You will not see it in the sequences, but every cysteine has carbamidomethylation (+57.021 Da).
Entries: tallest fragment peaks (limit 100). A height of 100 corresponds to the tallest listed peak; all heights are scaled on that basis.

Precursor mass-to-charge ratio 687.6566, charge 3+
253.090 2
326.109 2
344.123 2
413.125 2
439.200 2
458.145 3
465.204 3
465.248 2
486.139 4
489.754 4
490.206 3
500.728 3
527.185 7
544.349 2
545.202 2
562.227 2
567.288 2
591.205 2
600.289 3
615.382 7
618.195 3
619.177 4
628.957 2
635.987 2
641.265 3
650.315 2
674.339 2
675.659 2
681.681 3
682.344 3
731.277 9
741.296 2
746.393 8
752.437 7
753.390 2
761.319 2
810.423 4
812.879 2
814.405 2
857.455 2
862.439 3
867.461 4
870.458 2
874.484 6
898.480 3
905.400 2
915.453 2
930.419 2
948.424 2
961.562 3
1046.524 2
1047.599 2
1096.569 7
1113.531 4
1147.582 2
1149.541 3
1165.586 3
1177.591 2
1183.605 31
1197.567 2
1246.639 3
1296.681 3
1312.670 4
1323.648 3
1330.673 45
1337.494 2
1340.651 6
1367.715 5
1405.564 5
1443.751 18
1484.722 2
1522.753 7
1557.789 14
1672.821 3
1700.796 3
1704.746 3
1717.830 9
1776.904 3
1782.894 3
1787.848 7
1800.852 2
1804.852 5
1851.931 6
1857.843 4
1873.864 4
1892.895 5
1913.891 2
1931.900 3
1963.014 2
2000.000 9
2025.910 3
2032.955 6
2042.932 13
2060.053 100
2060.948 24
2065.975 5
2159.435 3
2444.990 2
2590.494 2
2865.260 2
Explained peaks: no ion series assigned
Candidate peptides: no reliable match

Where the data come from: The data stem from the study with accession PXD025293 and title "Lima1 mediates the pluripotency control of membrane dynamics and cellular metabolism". The sample is from Mus musculus. Sample details: treatment: proximity-dependent biotinylation of Lima1 interactors; extract: anti-biotin antibody enrichment of biotinylated peptides. For digestion, trypsin was used. Data were collected on timsTOF Pro. Where isotope peaks gave a fragment's charge, it was converted to its singly charged m/z.